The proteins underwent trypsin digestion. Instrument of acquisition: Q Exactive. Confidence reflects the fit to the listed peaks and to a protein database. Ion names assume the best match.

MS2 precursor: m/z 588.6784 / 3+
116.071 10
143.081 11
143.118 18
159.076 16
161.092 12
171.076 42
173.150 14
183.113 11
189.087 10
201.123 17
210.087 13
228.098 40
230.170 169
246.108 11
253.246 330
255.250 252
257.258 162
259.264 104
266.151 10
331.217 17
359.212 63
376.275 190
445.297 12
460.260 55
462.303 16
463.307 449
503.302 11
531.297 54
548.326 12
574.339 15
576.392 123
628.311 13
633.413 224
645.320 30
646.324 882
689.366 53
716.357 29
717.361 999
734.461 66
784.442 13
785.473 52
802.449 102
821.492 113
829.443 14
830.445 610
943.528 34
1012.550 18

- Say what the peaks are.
  376.275 -> y1, 463.307 -> y2, 576.392 -> y3, 633.413 -> y4, 734.461 -> y5, 821.492 -> y6, 359.212 -> b1, 460.260 -> b2, 531.297 -> b3, 646.324 -> b4, 717.361 -> b5, 830.445 -> b6, 943.528 -> b7, 445.297 -> y2-H2O, 628.311 -> b4-H2O, 1012.550 -> b8-H2O, 331.217 -> a1, 503.302 -> a3, 689.366 -> a5, 802.449 -> a6, 159.076 -> internal TG, 161.092 -> internal ST-CO, 171.076 -> internal ST-H2O, 183.113 -> internal IS-H2O, 189.087 -> internal ST, 201.123 -> internal IS, 228.098 -> internal STG-H2O, 246.108 -> internal STG, 230.170 -> whole tag

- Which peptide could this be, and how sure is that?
    [TMT6plex]-ETADALISTGLSK[TMT6plex]: near certain

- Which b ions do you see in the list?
  b1, b2, b3, b4, b5, b6 and b7.